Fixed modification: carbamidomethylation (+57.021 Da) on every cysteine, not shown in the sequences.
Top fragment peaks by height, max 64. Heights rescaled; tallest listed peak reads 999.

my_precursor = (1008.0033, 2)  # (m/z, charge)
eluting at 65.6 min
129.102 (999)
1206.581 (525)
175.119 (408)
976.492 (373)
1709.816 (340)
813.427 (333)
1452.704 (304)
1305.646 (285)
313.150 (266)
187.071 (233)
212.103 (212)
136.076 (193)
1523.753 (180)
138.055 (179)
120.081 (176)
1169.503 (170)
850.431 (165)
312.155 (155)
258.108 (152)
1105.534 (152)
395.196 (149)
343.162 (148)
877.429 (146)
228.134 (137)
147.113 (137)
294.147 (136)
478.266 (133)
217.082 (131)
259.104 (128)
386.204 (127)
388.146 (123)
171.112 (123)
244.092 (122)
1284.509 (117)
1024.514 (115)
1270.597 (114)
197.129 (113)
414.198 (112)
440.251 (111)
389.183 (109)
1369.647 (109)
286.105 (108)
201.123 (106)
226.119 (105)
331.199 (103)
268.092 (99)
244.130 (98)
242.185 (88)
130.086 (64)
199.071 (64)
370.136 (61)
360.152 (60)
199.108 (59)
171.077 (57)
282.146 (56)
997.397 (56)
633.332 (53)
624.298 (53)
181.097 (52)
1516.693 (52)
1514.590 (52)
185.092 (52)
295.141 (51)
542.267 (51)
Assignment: IKGEAFVTEYPM[+15.9949]PVFDR (90%)
Elemental formula: C93H139N21O27S
Error: +2.5 ppm
Share of listed intensity explained: 35%
Bonds covered: 7 of 16
Species: Treponema denticola
Order not fixed by the main ion series: I1-K2, G3-A5, T8-Y10, P11-M12, P13-D16
Explained peaks:
120.081,imm. F
136.076,imm. Y
175.119,y1
242.185,b2
633.332,y5
813.427,y7-CH4SO
877.429,y7
976.492,y8-CH4SO
1105.534,y9-CH4SO
1206.581,y10-CH4SO
1270.597,y10
1305.646,y11-CH4SO
1369.647,y11
1516.693,y12
1523.753,y13-CH4SO
1709.816,y15-CH4SO

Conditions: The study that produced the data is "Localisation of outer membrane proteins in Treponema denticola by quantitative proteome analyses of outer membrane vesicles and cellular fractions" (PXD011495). organism=Treponema denticola ATCC 35405. The sample: strain: ATCC 35405. Enzymatic digestion was performed using trypsin. Spectra were acquired on Q Exactive.